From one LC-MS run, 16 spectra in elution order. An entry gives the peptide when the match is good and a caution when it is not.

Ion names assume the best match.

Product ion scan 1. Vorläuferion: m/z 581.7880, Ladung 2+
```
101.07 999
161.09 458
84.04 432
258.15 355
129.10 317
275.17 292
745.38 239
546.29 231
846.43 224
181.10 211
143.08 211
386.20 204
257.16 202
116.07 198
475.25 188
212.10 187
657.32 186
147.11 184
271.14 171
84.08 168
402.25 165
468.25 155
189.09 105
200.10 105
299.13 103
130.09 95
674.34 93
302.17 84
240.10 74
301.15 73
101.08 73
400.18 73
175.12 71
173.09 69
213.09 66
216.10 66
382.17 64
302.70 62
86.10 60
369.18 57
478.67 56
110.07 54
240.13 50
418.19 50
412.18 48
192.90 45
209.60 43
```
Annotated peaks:
84.04  immonium Q-17
84.08  immonium K-17
101.07  immonium Q
129.10  y1-18
130.09  y1-17
147.11  y1
161.09  a2
189.09  b2
257.16  y2-18
258.15  y2-17
271.14  internal AQA
275.17  y2
299.13  b3-18
301.15  internal QTA
386.20  y3-18
400.18  b4-18
418.19  b4
475.25  y4
546.29  y5
657.32  y6-17
674.34  y6
745.38  y7
846.43  y8
Top hit: TSQTAQAAQ[Deamidated]QK (prob. 95%)
Elemental formula: C46H79N15O20; Error: -1.0 ppm; Cleavages seen: 8 of 10; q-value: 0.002

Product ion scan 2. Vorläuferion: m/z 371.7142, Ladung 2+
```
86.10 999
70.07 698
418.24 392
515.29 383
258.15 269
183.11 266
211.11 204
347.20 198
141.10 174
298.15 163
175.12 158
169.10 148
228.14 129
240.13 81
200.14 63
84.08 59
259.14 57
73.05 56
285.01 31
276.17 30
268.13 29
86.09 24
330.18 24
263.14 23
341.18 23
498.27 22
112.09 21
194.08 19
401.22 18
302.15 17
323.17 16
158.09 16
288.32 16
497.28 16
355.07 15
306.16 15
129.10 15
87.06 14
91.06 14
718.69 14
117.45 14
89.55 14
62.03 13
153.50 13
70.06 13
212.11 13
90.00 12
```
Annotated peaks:
70.07  immonium P
86.10  immonium L/I
87.06  immonium N
112.09  immonium R-17
141.10  internal PA-28
158.09  y1-17
169.10  internal PA
175.12  y1
200.14  a2
211.11  b2-17
228.14  b2
240.13  internal PAA
258.15  y5^2+
259.14  y2-17
276.17  y2
330.18  y3-17
341.18  internal PAAT
347.20  y3
401.22  y4-17
418.24  y4
497.28  y5-18
498.27  y5-17
515.29  y5
Top hit: LNPAATR (prob. 99%)
Elemental formula: C31H55N11O10; Error: +0.7 ppm; Cleavages seen: 5 of 6; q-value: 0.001

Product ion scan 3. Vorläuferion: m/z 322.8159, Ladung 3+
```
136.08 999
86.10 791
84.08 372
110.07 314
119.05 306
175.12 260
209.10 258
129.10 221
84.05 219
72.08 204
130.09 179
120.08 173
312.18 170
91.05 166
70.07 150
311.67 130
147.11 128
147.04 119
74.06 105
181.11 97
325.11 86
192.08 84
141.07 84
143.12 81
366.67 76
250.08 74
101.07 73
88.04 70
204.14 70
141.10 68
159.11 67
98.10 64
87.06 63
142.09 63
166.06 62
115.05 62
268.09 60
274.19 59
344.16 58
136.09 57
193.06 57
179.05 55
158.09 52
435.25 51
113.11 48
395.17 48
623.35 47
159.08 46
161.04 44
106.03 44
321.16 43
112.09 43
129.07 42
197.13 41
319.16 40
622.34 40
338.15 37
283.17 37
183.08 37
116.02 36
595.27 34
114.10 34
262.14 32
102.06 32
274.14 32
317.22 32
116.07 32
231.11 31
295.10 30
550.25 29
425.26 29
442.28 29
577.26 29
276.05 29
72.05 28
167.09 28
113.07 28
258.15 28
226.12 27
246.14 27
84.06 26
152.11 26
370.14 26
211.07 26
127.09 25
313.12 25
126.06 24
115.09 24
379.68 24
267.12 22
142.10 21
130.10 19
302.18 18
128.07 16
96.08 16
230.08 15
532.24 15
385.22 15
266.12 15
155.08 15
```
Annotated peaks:
74.06  y1^2+
84.05  immonium E-18
84.08  immonium K-17
102.06  immonium E
110.07  immonium H
120.08  immonium F
129.10  y1-18
130.09  y1-17
136.08  immonium Y
147.11  y1
319.16  y2
338.15  internal AHE
366.67  y5^2+
577.26  y4-18
595.27  y4
Top hit: YAHEFD[Carbamidomethyl]K (prob. 30%) / YAHE[Carbamidomethyl]FDK (prob. 10%)

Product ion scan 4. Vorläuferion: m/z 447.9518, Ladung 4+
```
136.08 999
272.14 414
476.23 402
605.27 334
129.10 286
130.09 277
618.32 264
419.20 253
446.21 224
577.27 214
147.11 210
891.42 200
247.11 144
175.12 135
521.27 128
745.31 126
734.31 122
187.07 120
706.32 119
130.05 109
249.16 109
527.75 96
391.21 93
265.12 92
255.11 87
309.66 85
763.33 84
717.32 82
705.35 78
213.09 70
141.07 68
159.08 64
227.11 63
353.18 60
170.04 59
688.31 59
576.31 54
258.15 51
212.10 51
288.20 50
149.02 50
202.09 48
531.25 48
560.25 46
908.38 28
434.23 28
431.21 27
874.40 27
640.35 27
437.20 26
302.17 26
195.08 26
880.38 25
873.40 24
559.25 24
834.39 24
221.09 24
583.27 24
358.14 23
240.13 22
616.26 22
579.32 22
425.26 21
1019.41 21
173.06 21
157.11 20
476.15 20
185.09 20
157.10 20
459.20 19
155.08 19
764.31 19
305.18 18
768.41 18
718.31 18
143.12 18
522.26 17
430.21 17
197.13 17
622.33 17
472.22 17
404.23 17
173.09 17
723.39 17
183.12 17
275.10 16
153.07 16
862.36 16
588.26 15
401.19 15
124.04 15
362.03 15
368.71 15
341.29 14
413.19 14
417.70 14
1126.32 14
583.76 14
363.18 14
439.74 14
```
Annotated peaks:
129.10  y1-18
130.09  y1-17
136.08  immonium Y
147.11  y1
159.08  internal GE-28
173.09  y3-18^2+
187.07  internal GE
221.09  internal YG
255.11  b2-17
258.15  y2-18
272.14  b2
353.18  y6^2+
363.18  y3
391.21  a3
417.70  y7^2+
419.20  b3
437.20  y8-18^2+
446.21  y8^2+
459.20  b4-17
476.23  b4
527.75  y9^2+
576.31  y5
577.27  a5
583.27  y10-18^2+
583.76  y10-17^2+
605.27  b5
705.35  y6
706.32  a6
734.31  b6
834.39  y7
873.40  y8-18
874.40  y8-18 13C
891.42  y8
Top hit: RDFGEEYGEERGSEK with an M+1 precursor (prob. 99%)
Elemental formula: C74H110N22O30; Cleavages seen: 11 of 14; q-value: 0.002

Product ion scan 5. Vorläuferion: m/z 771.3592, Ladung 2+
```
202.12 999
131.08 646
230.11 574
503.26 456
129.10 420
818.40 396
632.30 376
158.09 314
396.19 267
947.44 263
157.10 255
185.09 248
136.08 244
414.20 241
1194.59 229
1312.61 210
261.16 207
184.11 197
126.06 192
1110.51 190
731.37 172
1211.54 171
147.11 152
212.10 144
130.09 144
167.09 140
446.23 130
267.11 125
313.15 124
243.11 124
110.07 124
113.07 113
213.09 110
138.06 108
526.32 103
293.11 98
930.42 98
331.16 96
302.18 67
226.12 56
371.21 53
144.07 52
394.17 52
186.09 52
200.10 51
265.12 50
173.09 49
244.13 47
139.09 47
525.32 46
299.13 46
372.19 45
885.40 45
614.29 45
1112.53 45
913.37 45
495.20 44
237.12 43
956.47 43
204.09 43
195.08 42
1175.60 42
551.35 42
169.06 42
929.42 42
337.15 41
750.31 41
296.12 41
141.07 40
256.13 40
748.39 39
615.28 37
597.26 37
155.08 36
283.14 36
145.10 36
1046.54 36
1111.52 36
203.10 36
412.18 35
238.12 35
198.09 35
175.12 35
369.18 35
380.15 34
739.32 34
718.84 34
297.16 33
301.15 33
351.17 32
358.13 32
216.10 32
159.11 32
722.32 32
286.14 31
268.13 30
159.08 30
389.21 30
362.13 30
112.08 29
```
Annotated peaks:
129.10  y1-18
130.09  y1-17
131.08  a1
136.08  immonium Y
145.10  internal AT-28
147.11  y1
155.08  internal AT-18
158.09  internal GQ-28
159.08  b1
173.09  internal AT
185.09  internal TT-18
186.09  internal GQ
202.12  a2
203.10  internal TT
212.10  b2-18
230.11  b2
237.12  internal TY-28
243.11  internal QN
244.13  y2-17
261.16  y2
265.12  internal TY
268.13  internal VEG-18
286.14  internal VEG
293.11  internal YE
313.15  b3-18
331.16  b3
362.13  internal YES-18
371.21  y3-18
372.19  y3-17
380.15  internal YES
389.21  y3
414.20  b4-18
446.23  y4
503.26  y5
597.26  y11-18^2+
614.29  y6-18
615.28  y6-17
632.30  y6
731.37  y7
818.40  y8
929.42  y9-18
930.42  y9-17
947.44  y9
1110.51  y10
1211.54  y11
1312.61  y12
Top hit: [Carbamidomethyl]-TATTYESVEGGQNK (prob. 85%)
Elemental formula: C63H100N18O27; Error: +2.1 ppm; Cleavages seen: 13 of 13; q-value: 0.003

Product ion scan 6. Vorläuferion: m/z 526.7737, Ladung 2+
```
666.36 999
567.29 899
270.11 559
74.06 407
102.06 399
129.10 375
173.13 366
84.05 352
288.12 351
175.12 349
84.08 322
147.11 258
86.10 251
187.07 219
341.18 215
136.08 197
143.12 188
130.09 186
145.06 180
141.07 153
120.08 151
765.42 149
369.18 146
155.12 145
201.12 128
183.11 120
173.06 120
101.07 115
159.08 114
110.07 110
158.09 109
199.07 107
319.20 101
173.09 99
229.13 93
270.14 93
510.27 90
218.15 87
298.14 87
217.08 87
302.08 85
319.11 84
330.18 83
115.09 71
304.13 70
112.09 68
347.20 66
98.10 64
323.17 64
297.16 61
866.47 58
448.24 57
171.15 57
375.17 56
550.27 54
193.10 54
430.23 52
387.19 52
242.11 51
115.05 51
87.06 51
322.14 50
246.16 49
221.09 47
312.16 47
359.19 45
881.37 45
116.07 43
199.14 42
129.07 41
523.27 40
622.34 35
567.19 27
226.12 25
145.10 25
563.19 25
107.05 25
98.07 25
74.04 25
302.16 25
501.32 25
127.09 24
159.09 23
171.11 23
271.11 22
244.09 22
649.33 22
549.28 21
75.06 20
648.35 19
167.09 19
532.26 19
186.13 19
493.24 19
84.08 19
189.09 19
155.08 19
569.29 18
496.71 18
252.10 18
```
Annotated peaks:
74.06  immonium T
112.09  immonium R-17
136.08  immonium Y
158.09  y1-17
159.08  a2
175.12  y1
187.07  b2
229.13  y2-17
246.16  y2
270.11  b3-18
288.12  b3
304.13  internal GYT-18
322.14  internal GYT
330.18  y3-17
347.20  y3
359.19  a4
369.18  b4-18
387.19  b4
493.24  y4-17
510.27  y4
549.28  y5-18
550.27  y5-17
567.29  y5
648.35  y6-18
649.33  y6-17
666.36  y6
765.42  y7
866.47  y8
Top hit: ADTVVGYTAR (prob. 99%)
Elemental formula: C45H73N13O16; Error: +2.9 ppm; Cleavages seen: 8 of 9; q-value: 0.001

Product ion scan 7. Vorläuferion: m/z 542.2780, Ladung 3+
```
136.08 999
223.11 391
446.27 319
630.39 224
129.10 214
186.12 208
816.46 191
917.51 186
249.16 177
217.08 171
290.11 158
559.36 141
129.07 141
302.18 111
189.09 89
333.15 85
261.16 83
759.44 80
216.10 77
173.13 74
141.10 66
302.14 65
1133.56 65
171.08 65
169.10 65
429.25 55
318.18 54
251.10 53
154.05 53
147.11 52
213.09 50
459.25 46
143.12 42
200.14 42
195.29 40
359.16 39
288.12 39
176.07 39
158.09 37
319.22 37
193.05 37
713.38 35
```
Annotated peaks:
129.07  b2
129.10  y1-18
136.08  immonium Y
147.11  y1
189.09  internal SE-28
216.10  b3
217.08  internal SE
223.11  internal SY-28
251.10  internal SY
261.16  y2
288.12  internal ETG
359.16  internal TGEA
429.25  y3-17
446.27  y3
459.25  y8^2+
559.36  y4
630.39  y5
759.44  y6
816.46  y7
917.51  y8
1133.56  y10
Top hit: AGSYLSETGEAIK[Carbamidomethyl]NK (prob. 75%)

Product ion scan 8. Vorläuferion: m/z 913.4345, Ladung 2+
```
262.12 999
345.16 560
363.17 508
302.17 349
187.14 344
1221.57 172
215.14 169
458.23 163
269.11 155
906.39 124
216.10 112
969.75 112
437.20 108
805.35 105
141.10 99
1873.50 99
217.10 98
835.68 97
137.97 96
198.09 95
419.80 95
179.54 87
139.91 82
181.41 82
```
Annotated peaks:
187.14  internal TL-28
198.09  internal NT-18
215.14  internal TL
216.10  internal NT
262.12  b2
269.11  y2
345.16  b3-18
363.17  b3
437.20  y4
458.23  b4-18
805.35  y8
906.39  y9
1221.57  y12
Top hit: FNTLETTLTHSSGPASY (prob. 90%)
Elemental formula: C80H120N20O29; Error: +0.8 ppm; Cleavages seen: 7 of 16; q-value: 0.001

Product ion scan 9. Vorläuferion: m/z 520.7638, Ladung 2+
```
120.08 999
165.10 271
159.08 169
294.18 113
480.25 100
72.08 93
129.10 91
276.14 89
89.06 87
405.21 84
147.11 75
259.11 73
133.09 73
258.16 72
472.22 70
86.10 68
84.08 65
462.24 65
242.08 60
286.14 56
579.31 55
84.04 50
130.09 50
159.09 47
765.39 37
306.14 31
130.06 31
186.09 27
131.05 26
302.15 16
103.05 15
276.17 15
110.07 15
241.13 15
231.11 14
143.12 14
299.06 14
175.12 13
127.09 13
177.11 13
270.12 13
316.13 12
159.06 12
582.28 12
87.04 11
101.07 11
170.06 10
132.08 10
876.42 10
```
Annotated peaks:
72.08  immonium V
84.04  immonium Q-17
84.08  immonium K-17
101.07  immonium Q
120.08  immonium F
129.10  y1-18
130.09  y1-17
147.11  y1
159.09  immonium W
259.11  b2-17
276.14  b2
276.17  y2-18
294.18  y2
462.24  y3-18
472.22  internal WVE[Carbamidomethyl]
480.25  y3
579.31  y4
765.39  y5
Top hit: FQWVE[Carbamidomethyl]FK (prob. 90%)
Elemental formula: C52H69N11O12; Error: +0.3 ppm; Cleavages seen: 5 of 6; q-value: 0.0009

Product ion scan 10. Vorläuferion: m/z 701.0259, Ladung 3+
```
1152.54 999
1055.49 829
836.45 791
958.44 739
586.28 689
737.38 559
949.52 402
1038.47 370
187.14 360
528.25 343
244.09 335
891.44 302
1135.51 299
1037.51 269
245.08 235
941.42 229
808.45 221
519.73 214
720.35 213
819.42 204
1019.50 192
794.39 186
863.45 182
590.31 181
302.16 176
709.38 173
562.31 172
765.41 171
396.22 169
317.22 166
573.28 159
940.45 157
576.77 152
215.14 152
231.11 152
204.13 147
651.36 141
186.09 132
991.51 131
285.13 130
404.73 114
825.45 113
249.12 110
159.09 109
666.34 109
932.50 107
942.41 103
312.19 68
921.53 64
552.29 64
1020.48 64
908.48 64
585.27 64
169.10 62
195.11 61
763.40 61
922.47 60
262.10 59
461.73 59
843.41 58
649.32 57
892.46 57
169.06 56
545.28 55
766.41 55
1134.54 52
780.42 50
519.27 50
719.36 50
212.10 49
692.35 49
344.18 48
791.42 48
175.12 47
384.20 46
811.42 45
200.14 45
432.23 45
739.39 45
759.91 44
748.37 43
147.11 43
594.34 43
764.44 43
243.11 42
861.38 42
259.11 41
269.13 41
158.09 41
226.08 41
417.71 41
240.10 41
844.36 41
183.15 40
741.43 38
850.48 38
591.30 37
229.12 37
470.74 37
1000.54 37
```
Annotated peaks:
158.09  a2
159.09  immonium W
169.06  b2-17
186.09  b2
195.11  internal PP
226.08  b3-17
243.11  b3
244.09  y2-18
245.08  y2-17
262.10  y2
269.13  internal NGP
285.13  internal HF
384.20  internal HFV
519.73  y8-17^2+
528.25  y8^2+
562.31  a6
573.28  b6-17
576.77  y9^2+
590.31  b6
594.34  internal PLHFV
666.34  internal PPREW
709.38  a7
719.36  b7-18
720.35  b7-17
737.38  b7
808.45  a8
819.42  b8-17
836.45  b8
844.36  y6-17
861.38  y6
921.53  a9
932.50  b9-17
941.42  y7-17
949.52  b9
958.44  y7
1038.47  y8-17
1055.49  y8
1134.54  y9-18
1135.51  y9-17
1152.54  y9
Top hit: ANGPLHFVIPPPREWQQD (prob. 99%)
Elemental formula: C97H141N27O26; Error: +0.8 ppm; Cleavages seen: 10 of 17; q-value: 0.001

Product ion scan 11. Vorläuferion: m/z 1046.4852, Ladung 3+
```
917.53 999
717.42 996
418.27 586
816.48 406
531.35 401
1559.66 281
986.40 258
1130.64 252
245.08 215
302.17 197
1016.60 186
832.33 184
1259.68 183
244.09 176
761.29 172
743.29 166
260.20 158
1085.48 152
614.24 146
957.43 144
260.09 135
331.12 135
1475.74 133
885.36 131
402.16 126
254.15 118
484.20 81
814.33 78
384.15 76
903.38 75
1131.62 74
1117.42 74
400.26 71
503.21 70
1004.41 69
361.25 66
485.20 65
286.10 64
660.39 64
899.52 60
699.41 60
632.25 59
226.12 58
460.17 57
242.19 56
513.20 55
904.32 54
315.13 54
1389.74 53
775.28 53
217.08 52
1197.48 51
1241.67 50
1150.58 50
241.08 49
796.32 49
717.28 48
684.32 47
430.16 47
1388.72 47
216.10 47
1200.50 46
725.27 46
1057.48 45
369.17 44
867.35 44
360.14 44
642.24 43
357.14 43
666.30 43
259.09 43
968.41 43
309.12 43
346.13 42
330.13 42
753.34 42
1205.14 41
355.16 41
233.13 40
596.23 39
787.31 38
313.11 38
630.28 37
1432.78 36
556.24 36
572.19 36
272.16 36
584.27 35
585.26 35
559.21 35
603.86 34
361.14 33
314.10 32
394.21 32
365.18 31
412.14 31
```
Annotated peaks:
216.10  internal EN-28
217.08  internal ES
241.08  internal EE-18
242.19  y2-18
244.09  internal EN
245.08  internal ED
259.09  internal EE
260.09  b3
260.20  y2
313.11  b4-18
315.13  internal GDAA
330.13  internal EEA
331.12  b4
346.13  internal ESE
360.14  internal TEE
361.25  y3
384.15  b5-18
400.26  y4-18
402.16  b5
418.27  y4
460.17  internal SEEN
485.20  b6-18
503.21  b6
531.35  y5
614.24  b7-18
632.25  b7
660.39  y6
699.41  y7-18
717.42  y7
743.29  b8-18
761.29  b8
814.33  b9-18
816.48  y8
832.33  b9
885.36  b10-18
899.52  y9-18
903.38  b10
917.53  y9
986.40  b11-18
1004.41  b11
1016.60  y10
1085.48  b12-18
1130.64  y11
1241.67  y12-18
1259.68  y12
1388.72  y13
1389.74  y13 13C
1475.74  y14
Top hit: SGDAATEEAATVAGGEDESEENVTVGEIGTLK with an M+1 precursor (prob. 99%)
Elemental formula: C127H206N34O58; Cleavages seen: 22 of 31; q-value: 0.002

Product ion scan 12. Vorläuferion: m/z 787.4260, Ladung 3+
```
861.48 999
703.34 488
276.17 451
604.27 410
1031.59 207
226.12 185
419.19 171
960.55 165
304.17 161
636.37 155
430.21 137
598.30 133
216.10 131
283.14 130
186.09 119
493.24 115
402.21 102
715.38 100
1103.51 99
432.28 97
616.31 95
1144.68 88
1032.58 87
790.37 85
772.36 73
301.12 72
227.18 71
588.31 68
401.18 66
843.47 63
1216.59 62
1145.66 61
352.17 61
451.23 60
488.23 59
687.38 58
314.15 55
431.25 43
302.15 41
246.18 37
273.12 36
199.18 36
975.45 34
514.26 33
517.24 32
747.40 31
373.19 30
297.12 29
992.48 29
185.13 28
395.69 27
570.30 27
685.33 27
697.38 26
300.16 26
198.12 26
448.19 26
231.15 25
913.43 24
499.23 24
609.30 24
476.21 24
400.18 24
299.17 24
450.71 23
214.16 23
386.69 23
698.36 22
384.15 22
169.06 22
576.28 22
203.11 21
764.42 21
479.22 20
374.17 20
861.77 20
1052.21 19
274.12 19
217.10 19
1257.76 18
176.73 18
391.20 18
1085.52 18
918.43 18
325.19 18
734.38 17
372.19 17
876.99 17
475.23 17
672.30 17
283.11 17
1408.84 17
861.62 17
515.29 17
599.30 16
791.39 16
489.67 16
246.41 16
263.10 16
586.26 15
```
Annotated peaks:
185.13  internal IA
186.09  internal GQ
198.12  internal PQ-28
199.18  internal LI-28
216.10  internal SQ
226.12  internal PQ
227.18  internal LI
246.18  y2
263.10  internal FD
273.12  internal SQG
276.17  a2
283.14  internal PQG
299.17  internal GQL
301.12  internal DGQ
304.17  b2
314.15  internal QGQ
372.19  internal GQVS
391.20  a3
400.18  internal DGQV
401.18  b3-18
419.19  b3
430.21  internal PQGF
432.28  y4
448.19  internal FDGQ
476.21  b4
517.24  internal PQGFS
576.28  a5
586.26  b5-18
604.27  b5
616.31  internal PQGFSV
636.37  y6
685.33  b6-18
703.34  b6
747.40  y7-17
772.36  b7-18
790.37  b7
843.47  y8-18
861.48  y8
918.43  b8
960.55  y9
975.45  b9
1031.59  y10
1103.51  b10
1144.68  y11
1216.59  b11
1257.76  y12
Top hit: [Carbamidomethyl]-VFDGQVSQGQLIAVPQGFSVVK (prob. 75%)

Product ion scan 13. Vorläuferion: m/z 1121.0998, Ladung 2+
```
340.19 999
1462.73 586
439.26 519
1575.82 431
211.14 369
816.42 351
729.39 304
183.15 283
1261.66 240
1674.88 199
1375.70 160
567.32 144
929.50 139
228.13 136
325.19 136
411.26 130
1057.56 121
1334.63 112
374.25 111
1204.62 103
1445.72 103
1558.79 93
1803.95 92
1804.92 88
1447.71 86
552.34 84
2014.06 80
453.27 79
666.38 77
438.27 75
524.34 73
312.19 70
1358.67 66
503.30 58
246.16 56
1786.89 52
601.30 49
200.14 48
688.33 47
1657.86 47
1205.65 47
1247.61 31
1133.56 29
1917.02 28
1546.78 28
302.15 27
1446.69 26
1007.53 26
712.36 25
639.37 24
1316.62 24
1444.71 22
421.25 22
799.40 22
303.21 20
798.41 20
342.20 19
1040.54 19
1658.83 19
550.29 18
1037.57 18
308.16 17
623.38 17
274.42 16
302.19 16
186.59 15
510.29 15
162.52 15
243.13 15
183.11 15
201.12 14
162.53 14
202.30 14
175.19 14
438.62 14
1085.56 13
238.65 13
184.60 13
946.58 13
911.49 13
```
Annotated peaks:
183.11  internal IS-18
183.15  internal LP-28
200.14  a2
201.12  internal IS
211.14  internal LP
228.13  b2
243.13  internal LE
303.21  y2
325.19  b3
340.19  internal PLE
374.25  y3
438.27  b4
439.26  internal PLEV
453.27  internal LPLE
503.30  y4
552.34  internal PLEVI
567.32  b5
639.37  internal PLEVIS
666.38  b6
712.36  y6-17
729.39  y6
798.41  y7-18
799.40  y7-17
816.42  y7
911.49  y8-18
929.50  y8
1007.53  y18^2+
1037.57  b10
1040.54  y9-17
1057.56  y9
1204.62  y10
1261.66  y11
1358.67  y12-17
1375.70  y12
1444.71  y13-18
1445.72  y13-17
1462.73  y13
1558.79  y14-17
1575.82  y14
1657.86  y15-17
1674.88  y15
1786.89  y16-17
1803.95  y16
1917.02  y17
2014.06  y18
Top hit: [Carbamyl]-ALPLEVISNGFQISPEEARK (prob. 75%)

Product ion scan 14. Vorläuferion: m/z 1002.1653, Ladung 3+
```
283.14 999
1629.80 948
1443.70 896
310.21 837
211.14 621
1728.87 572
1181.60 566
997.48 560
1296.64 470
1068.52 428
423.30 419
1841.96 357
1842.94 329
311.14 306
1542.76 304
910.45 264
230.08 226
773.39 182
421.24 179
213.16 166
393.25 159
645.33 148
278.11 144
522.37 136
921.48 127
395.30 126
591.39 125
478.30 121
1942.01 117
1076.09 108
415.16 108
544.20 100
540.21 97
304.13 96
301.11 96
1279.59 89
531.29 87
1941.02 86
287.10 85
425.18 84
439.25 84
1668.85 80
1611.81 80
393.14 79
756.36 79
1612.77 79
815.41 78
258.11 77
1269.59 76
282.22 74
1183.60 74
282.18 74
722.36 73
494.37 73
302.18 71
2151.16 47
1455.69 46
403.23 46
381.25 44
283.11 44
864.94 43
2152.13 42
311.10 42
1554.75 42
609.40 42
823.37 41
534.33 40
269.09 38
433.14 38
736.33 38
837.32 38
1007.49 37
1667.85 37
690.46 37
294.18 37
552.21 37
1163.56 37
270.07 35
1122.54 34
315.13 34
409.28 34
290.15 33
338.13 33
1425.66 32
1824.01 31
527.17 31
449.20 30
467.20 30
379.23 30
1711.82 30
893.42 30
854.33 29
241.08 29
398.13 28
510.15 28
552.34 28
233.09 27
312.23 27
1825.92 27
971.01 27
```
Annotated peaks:
211.14  internal PL
213.16  internal LV
230.08  internal ND
258.11  internal QE
278.11  internal YN
283.14  a2
287.10  internal NDG
290.15  y2
301.11  internal DGQ
310.21  internal PLV
311.14  b2
312.23  internal VIV
315.13  internal GQE
393.14  internal YND
403.23  y3
415.16  internal NDGQ
423.30  internal PLVI
425.18  b3
439.25  internal EPLV
522.37  internal PLVIV
531.29  y4
540.21  b4
609.40  internal PLVIVS
645.33  y5
722.36  y12^2+
756.36  y6-17
773.39  y6
815.41  y14^2+
854.33  b7
864.94  y15^2+
893.42  y7-17
910.45  y7
921.48  y16^2+
971.01  y17^2+
997.48  y8
1068.52  y9
1076.09  y19^2+
1181.60  y10
1279.59  y11-17
1296.64  y11
1443.70  y12
1542.76  y13
1611.81  y14-18
1612.77  y14-17
1629.80  y14
1728.87  y15
1841.96  y16
1941.02  y17
1942.01  y17 13C
2151.16  y19
Top hit: FYNDGQEPLVIVSVFDLASHQNQLDR (prob. 99%)
Elemental formula: C134H202N36O43; Error: +0.5 ppm; Cleavages seen: 20 of 25; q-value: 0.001

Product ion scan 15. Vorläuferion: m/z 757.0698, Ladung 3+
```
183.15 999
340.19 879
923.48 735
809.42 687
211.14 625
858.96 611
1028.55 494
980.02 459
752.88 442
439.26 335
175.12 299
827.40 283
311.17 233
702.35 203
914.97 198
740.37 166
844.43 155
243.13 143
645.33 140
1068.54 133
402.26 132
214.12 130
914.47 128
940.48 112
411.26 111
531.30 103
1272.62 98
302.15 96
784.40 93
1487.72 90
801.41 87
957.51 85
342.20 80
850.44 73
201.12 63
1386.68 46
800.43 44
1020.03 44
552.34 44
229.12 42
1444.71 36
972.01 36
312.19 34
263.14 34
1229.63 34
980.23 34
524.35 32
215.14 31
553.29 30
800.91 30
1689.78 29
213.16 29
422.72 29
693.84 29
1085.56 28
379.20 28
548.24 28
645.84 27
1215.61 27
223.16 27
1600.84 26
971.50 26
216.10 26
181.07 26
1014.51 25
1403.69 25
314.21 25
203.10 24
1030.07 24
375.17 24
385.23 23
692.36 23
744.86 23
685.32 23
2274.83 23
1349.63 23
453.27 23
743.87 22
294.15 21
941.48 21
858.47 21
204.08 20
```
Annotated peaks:
175.12  y1
183.15  internal LP-28
201.12  internal IS
211.14  internal LP
213.16  internal VI
214.12  b2
215.14  internal IT
216.10  internal TN
229.12  internal EV
243.13  internal LE
311.17  b3
314.21  internal VIT
340.19  internal PLE
342.20  internal LEV
379.20  y6^2+
385.23  y3-17
402.26  y3
422.72  y7^2+
439.26  internal PLEV
453.27  internal LPLE
531.30  y4
552.34  internal PLEVI
553.29  b5
645.33  y11^2+
693.84  y12-17^2+
702.35  y12^2+
740.37  y6-17
743.87  y13-18^2+
752.88  y13^2+
800.91  y14-17^2+
809.42  y14^2+
827.40  y7-17
844.43  y7
850.44  y15-17^2+
858.96  y15^2+
914.47  y16-18^2+
914.97  y16-17^2+
923.48  y16^2+
940.48  y8-17
957.51  y8
971.50  y17-17^2+
972.01  y17-17^2+ 13C
980.02  y17^2+
1020.03  y18-17^2+
1028.55  y18^2+
1068.54  y9-17
1215.61  y10-17
1272.62  y11-17
1386.68  y12-17
1403.69  y12
1487.72  y13-17
Top hit: [Carbamyl]-GLPLEVITNGFQISPEEARR (prob. 85%)
Elemental formula: C99H161N29O32; Error: +0.6 ppm; Cleavages seen: 14 of 19; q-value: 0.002

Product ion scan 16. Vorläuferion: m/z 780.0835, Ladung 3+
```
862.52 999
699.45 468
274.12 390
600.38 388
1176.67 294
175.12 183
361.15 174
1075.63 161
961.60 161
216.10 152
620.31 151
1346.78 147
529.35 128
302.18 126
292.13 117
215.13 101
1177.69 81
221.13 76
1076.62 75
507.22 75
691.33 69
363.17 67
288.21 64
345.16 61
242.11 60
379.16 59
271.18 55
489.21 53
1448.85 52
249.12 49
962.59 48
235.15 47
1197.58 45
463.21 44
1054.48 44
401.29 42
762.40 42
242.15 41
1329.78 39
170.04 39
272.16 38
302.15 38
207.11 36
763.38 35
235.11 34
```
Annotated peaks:
175.12  y1
216.10  internal SQ
271.18  y2-17
272.16  internal TGL
274.12  b2-18
288.21  y2
292.13  b2
345.16  internal FSQ-18
361.15  b3-18
363.17  internal FSQ
379.16  b3
401.29  y3
489.21  b4-18
507.22  b4
529.35  y4
600.38  y5
620.31  b5
691.33  b6
699.45  y6
862.52  y7
961.60  y8
1075.63  y9
1176.67  y10
1346.78  y12
Top hit: [Carbamyl]-TFSQLAAETGLTNVYVAQLLR (prob. 90%)
Elemental formula: C104H168N28O33; Error: -1.8 ppm; Cleavages seen: 16 of 20; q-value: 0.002

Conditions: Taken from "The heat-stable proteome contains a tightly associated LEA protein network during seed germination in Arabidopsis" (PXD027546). Organism of origin: Arabidopsis thaliana. The study follows Arabidopsis seed germination over 72 hours, from dry seed through 24, 36, 48, 60 and 72 hours after imbibition. It focuses on the heat-stable proteome, including late embryogenesis abundant proteins, alongside primary metabolites. Three biological replicates per time point were used for proteomics. Recorded for this sample: strain: Col-0; genotype: wild type; extract: heat-stable protein fraction. The digesting enzyme was trypsin. Note that the data were acquired on Q Exactive HF with HCD fragmentation.